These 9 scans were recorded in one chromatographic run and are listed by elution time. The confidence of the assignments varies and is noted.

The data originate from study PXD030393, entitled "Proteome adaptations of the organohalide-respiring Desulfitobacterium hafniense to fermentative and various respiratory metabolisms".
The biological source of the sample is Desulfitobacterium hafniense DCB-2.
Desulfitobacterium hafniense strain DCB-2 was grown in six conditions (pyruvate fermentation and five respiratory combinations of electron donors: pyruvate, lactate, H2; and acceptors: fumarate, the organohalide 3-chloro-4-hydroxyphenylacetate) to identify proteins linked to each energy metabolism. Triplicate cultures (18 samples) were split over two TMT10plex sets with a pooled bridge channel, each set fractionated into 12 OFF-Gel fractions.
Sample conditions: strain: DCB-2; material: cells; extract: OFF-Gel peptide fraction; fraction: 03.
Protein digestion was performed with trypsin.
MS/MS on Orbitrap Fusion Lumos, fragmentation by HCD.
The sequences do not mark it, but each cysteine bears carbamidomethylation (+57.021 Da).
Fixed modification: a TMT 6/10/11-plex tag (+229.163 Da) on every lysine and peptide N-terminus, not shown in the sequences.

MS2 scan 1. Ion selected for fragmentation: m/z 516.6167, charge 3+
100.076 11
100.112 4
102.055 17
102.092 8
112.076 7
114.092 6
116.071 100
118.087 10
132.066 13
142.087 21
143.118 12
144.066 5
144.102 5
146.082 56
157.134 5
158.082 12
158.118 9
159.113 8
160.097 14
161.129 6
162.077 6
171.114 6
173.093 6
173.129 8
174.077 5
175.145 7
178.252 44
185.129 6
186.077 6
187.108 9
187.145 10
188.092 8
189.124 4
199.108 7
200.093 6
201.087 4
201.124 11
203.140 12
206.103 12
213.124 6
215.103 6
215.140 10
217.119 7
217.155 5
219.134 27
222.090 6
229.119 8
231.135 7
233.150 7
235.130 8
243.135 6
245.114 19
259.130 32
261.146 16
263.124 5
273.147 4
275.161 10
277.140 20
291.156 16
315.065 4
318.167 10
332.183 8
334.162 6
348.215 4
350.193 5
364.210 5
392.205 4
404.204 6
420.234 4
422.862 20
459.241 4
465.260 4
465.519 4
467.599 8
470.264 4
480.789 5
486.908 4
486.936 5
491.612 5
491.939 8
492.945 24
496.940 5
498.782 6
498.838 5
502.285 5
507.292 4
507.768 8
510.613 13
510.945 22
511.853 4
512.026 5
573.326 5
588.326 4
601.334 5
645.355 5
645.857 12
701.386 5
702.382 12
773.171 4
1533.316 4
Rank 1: no confident match

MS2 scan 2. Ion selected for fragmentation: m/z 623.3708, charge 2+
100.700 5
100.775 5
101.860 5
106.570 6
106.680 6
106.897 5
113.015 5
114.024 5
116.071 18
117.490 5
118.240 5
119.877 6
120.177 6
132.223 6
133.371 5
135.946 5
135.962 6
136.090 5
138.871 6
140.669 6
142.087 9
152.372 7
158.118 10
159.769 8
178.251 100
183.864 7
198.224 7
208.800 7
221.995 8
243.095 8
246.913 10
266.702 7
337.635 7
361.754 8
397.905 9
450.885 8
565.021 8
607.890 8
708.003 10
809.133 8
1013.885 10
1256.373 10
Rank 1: unassigned

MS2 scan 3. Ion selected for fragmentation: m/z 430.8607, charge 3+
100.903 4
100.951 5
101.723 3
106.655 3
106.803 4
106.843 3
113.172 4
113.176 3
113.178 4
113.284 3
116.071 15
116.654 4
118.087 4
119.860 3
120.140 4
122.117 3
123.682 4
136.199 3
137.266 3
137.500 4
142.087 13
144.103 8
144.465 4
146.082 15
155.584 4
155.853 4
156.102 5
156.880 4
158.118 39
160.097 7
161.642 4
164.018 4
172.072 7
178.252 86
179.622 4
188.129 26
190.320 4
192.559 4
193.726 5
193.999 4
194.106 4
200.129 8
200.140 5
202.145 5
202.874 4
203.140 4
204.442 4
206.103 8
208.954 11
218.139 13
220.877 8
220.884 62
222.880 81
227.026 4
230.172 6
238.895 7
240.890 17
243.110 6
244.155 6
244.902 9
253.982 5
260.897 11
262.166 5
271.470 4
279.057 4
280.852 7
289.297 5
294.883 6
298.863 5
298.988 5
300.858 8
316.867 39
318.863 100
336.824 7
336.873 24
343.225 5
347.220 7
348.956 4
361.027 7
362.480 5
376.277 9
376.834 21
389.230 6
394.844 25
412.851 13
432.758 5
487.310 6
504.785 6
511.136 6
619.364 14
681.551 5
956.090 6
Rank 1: not identified

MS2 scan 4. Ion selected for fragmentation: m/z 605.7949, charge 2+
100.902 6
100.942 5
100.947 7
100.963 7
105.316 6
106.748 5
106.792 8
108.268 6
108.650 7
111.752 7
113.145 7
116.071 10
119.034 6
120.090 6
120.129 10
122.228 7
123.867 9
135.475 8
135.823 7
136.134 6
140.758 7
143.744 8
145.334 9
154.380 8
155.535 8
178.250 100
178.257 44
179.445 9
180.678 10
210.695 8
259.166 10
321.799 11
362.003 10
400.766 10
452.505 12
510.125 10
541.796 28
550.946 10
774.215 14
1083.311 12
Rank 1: unassigned

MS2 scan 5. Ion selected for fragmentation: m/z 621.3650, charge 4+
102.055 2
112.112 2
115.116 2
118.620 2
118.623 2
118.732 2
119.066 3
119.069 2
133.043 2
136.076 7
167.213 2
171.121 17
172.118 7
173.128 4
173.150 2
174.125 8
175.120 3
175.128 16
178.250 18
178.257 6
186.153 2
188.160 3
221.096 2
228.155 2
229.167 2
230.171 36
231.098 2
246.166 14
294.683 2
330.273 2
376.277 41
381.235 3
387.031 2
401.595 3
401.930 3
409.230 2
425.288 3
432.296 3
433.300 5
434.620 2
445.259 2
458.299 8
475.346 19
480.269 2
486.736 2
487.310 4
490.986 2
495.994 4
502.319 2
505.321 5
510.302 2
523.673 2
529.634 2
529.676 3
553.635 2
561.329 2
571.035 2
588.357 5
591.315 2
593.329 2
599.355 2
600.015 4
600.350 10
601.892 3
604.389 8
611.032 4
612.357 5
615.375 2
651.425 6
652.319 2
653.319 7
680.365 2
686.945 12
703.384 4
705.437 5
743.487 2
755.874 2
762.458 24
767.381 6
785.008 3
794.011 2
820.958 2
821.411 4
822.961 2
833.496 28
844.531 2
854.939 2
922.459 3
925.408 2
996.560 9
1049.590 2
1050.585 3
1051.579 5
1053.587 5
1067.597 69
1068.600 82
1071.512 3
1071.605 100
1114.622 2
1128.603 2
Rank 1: KKEEVALTEDM[Oxidation]EK (prob. 0.80); alternatively another sequence or form (prob. 0.20)
Assignments: [(376.277, "y1"), (505.321, "y2"), (767.381, "y4"), (601.892, "b4++"), (401.595, "b4+++"), (651.425, "b5++"), (434.620, "b5+++"), (686.945, "b6++"), (458.299, "b6+++"), (743.487, "b7++"), (495.994, "b7+++"), (794.011, "b8++"), (529.676, "b8+++"), (611.032, "b10+++"), (487.310, "y2-H2O"), (588.357, "y3-CH4SO"), (703.384, "y4-CH4SO"), (785.008, "b8-H2O++"), (102.055, "immonium E"), (230.171, "intact tag"), (401.930, "b4+++ 13C")]

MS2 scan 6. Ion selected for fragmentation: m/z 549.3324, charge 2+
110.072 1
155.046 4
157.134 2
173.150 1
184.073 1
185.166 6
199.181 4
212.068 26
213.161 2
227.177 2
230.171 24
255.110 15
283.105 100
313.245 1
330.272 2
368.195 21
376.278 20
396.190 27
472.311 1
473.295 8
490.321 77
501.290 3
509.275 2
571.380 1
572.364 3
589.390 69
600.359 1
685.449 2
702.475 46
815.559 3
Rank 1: none found

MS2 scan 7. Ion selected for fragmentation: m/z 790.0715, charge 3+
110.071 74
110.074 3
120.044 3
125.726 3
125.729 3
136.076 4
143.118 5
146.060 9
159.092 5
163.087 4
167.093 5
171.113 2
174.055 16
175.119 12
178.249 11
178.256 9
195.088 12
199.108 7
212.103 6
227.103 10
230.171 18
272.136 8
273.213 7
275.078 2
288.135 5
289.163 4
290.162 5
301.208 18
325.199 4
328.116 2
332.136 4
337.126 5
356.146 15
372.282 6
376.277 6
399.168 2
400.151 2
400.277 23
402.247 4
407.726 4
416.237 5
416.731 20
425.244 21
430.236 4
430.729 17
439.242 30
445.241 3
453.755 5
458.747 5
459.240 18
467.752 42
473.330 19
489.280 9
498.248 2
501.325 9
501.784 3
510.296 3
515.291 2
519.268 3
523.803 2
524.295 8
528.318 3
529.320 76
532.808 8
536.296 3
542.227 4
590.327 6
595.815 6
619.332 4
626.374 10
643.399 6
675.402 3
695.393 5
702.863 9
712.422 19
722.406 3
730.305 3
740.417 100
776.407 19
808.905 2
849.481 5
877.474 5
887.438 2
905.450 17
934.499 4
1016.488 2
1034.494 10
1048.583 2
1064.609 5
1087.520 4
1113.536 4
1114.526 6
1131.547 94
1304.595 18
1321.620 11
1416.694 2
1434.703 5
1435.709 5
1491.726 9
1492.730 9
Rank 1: unassigned

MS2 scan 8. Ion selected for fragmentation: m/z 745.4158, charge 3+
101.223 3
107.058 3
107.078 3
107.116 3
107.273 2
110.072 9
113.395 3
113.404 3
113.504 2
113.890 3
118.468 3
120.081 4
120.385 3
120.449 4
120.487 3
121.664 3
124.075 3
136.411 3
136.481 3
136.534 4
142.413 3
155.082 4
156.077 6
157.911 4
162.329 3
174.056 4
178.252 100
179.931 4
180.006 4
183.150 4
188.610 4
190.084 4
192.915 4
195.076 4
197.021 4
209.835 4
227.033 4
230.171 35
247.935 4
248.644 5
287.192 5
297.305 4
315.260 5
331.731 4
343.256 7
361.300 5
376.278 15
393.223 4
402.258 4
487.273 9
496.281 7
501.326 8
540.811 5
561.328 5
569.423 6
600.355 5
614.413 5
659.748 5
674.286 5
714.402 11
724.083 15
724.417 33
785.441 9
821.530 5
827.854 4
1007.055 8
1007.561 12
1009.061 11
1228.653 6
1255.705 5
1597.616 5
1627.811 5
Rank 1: GAELNALEAELQSM[Oxidation]RK (prob. 0.80); alternatively another sequence or form (prob. 0.20)
Assignments: [(376.278, "y1"), (287.192, "b1"), (487.273, "b3"), (600.355, "b4"), (714.402, "b5"), (785.441, "b6"), (724.083, "precursor-CH4SO+++"), (230.171, "intact tag"), (724.417, "precursor-CH4SO+++ 13C")]

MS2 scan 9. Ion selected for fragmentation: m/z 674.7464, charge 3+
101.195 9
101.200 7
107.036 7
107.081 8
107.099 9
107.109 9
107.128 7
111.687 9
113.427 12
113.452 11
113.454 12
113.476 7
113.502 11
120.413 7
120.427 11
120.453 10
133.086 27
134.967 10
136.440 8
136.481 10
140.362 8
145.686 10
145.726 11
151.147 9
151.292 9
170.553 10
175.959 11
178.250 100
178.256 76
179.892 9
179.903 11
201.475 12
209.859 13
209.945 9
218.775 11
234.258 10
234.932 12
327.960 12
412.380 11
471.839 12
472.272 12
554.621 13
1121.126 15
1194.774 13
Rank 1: no reliable match